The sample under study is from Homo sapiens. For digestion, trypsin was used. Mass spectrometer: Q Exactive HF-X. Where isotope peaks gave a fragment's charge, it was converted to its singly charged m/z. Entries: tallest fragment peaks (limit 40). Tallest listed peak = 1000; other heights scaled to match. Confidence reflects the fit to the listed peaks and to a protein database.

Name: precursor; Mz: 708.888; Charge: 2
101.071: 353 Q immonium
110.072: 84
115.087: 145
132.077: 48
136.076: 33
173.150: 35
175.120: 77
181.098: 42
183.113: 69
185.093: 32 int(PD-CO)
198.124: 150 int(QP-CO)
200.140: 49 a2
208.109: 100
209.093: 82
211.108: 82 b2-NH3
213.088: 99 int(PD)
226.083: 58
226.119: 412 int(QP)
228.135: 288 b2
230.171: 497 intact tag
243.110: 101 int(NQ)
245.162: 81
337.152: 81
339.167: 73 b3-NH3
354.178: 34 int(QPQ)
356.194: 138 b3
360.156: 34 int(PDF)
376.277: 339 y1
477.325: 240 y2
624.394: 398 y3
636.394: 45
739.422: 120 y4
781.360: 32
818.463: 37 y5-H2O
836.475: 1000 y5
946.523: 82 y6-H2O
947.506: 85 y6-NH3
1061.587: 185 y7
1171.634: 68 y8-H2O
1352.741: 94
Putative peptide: LNQPQPDFTK[+229.1629]
Reliability: 99%
Calculated mass: 1415.7612 Da
Intensity explained: 82%
Bond coverage: 7 of 9
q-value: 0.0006
Organism: Homo sapiens
Measured neutral mass: 1415.761 Da